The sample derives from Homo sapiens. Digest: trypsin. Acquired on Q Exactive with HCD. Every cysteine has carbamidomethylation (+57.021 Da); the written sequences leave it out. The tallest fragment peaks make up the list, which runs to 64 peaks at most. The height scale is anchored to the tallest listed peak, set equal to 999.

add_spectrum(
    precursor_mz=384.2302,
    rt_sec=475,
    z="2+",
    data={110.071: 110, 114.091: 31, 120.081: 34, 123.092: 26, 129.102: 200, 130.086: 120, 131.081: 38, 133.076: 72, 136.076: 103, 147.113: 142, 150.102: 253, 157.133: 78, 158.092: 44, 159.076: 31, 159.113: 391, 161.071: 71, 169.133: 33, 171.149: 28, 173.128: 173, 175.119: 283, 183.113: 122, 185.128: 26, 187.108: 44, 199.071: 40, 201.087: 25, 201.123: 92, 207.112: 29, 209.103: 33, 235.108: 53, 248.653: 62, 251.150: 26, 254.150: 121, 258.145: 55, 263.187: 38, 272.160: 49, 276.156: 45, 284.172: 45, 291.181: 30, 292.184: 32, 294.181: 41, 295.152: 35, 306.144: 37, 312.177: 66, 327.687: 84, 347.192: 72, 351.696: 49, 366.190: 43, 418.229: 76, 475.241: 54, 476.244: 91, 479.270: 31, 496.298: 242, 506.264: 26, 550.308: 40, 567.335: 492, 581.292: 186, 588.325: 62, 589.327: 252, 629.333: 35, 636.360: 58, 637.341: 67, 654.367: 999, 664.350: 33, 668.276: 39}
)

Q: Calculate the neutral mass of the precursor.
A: With 1.00728 as the proton mass, (m/z − 1.00728) × 2 = 766.446 Da.

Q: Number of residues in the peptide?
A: The peptide has 7 residues.

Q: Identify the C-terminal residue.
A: Arginine, written R.

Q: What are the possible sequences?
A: {"ISAIAHR": "99%"}

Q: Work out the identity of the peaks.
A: 110.071 -> imm(H), 131.081 -> SA-CO internal, 157.133 -> AI-CO internal, 158.092 -> y1-NH3, 159.076 -> SA internal, 173.128 -> a2, 175.119 -> y1, 183.113 -> b2-H2O, 185.128 -> AI internal, 201.123 -> b2, 209.103 -> AH internal, 248.653 -> y4²⁺, 254.150 -> b3-H2O, 272.160 -> b3, 284.172 -> y5²⁺, 295.152 -> y2-NH3, 312.177 -> y2, 327.687 -> y6²⁺, 366.190 -> y3-NH3, 479.270 -> y4-NH3, 496.298 -> y4, 550.308 -> y5-NH3, 567.335 -> y5, 636.360 -> y6-H2O, 637.341 -> y6-NH3, 654.367 -> y6

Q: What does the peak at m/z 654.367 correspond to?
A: The ion y6 accounts for m/z 654.367: the last 6 residues (SAIAHR), charge 1+.